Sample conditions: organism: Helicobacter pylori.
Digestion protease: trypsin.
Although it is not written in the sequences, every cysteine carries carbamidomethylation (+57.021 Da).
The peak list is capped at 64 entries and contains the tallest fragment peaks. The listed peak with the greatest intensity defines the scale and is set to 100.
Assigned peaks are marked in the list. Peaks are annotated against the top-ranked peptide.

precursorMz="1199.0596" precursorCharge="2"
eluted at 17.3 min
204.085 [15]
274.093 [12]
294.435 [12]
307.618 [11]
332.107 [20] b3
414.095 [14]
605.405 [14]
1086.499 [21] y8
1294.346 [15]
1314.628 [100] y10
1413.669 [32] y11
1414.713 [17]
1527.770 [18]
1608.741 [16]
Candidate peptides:
* SDEFYTQLVDIENELQYYK, 60%
Observed mass: 2396.105 Da